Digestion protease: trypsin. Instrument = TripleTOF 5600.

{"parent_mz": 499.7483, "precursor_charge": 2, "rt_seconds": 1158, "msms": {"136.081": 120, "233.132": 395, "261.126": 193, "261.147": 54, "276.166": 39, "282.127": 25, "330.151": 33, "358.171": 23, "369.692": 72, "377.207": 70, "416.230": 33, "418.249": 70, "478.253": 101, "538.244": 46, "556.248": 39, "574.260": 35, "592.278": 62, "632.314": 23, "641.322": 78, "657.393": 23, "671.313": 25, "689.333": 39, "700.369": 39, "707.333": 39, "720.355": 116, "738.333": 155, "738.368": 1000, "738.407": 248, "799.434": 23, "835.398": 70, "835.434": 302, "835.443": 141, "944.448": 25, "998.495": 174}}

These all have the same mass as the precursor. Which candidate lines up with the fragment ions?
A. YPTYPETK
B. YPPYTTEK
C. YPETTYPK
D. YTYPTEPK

Answer: B
In terms of matched b and y ions, the counts are 5 for A, 9 for B, 5 for C and 1 for D.

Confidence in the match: 99%
What each peak is:
y2: 276.166
y3: 377.207
y4: 478.253
y5: 641.322
y6: 738.368
y6++: 369.692
y7: 835.434
b2: 261.126
b3: 358.171
y6-H2O: 720.355
a1: 136.081
a2: 233.132
p: 998.495